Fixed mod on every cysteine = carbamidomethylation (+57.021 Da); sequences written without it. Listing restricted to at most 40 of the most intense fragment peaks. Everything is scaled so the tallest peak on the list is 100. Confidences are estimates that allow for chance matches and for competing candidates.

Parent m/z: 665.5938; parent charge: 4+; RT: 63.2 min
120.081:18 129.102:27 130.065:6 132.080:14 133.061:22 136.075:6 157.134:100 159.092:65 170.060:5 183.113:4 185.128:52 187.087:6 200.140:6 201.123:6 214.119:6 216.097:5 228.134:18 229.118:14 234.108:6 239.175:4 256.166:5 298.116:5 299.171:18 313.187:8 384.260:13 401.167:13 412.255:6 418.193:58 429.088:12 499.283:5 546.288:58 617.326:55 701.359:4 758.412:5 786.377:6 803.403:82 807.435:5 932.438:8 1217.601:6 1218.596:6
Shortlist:
  AIAGVSGFGYDHLILNVEWAKPSTN (high, 99%)
Mods: none
Chemical formula: C122H183N31O36
Mass error: +0.7 ppm
Bonds covered: 13 of 24
From protein: Eukaryotic translation initiation factor 3 subunit G (EIF3G, O75821)
Position in protein: 296-320
Taxon: Homo sapiens
Annotation:
ion	m/z
y1+	133.06
y2+	234.11
y4+	418.19
y5+	546.29
y6+	617.33
y7+	803.40
y8+	932.44
b2+	185.13
b3+	256.17
b4+	313.19
b5+	412.26
b6+	499.28
b14++	701.36
y2-H2O+	216.10
y4-NH3+	401.17
y7-NH3+	786.38
a2+	157.13
a5+	384.26
internal AK	200.14
internal VE-CO	201.12
internal NV	214.12
internal LN	228.13
internal VE	229.12
immonium F	120.08
immonium Y	136.08
immonium W	159.09

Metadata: The sample was obtained from Homo sapiens. The fragmentation method was HCD.